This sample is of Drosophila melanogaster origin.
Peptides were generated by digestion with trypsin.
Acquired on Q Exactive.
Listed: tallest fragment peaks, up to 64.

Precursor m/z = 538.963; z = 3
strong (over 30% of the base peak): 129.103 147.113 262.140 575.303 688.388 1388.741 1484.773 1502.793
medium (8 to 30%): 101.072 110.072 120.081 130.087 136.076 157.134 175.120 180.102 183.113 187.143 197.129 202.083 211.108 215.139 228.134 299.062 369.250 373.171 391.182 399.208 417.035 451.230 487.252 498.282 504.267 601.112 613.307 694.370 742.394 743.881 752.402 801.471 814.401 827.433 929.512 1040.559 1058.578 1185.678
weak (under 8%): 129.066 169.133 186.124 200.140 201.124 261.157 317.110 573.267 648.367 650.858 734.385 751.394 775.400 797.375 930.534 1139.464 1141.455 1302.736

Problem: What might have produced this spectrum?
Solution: INSDKQQLLALEDK
Confidence: very high
Competing matches: none close

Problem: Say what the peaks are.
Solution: 101.072 -> Q immonium; 129.103 -> y(1)-H2O+; 130.087 -> y(1)-NH3+; 147.113 -> y(1)+; 200.140 -> a(2)+; 202.083 -> int. NS; 211.108 -> b(2)-NH3+; 228.134 -> b(2)+; 262.140 -> y(2)+; 317.110 -> int. NSD; 373.171 -> y(3)-H2O+; 391.182 -> y(3)+; 504.267 -> y(4)+; 575.303 -> y(5)+; 650.858 -> y(11)++; 688.388 -> y(6)+; 694.370 -> y(12)++; 742.394 -> y(13)-H2O++; 751.394 -> y(13)++; 797.375 -> b(7)-NH3+; 801.471 -> y(7)+; 814.401 -> b(7)+; 1185.678 -> y(10)+; 1484.773 -> y(13)-NH3+

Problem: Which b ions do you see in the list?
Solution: b2 and b7.